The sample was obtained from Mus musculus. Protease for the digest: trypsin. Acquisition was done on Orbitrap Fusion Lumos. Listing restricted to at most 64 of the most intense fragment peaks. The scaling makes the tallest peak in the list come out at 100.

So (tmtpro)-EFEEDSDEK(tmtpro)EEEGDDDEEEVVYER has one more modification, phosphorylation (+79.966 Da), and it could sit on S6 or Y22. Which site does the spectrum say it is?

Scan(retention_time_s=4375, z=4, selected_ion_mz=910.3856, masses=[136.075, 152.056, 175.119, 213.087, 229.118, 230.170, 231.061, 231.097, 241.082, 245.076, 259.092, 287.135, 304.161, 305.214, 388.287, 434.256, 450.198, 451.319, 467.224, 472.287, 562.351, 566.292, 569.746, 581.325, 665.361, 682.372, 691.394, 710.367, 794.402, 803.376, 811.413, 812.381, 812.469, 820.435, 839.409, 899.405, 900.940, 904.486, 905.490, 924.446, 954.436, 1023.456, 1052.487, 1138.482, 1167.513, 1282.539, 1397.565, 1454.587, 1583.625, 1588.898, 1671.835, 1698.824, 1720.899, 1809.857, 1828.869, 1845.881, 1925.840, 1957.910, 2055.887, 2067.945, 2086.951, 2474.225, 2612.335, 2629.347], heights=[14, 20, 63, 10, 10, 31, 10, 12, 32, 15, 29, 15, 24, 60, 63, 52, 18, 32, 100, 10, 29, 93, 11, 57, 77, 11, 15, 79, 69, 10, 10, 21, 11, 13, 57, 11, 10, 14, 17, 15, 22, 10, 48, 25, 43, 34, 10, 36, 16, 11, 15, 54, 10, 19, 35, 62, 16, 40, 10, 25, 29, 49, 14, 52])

So it is S6: (tmtpro)-EFEEDS(ph)DEK(tmtpro)EEEGDDDEEEVVYER. y3 at 467.224, y4 at 566.292 and y5 at 665.361 can be matched with the modification on S6, but not with it on Y22.

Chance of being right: 0.99
Identified fragments:
y1 175.119
y2 304.161
y3 467.224
y4 566.292
y5 665.361
y6 794.402
y8 1052.487
y9 1167.513
y10 1282.539
y11 1397.565
y12 1454.587
y13 1583.625
b1 434.256
b2 581.325
b3 710.367
b4 839.409
b5 954.436
b9++ 899.405
b11 2055.887
y2-NH3 287.135
y3-NH3 450.198
b6-H3PO4 1023.456
b7-H3PO4 1138.482
b10-H3PO4 1828.869
b11-H3PO4 1957.910
b12-H3PO4 2086.951
a3 682.372
a4 811.413
internal EV 229.118
internal DD 231.061
internal EE-CO 231.097
internal EE-H2O 241.082
internal ED 245.076
internal EE 259.092
internal EK(tmtpro) 562.351
internal EK(tmtpro)E 691.394
internal EK(tmtpro)EE 820.435
imm Y 136.075
cleaved tag 305.214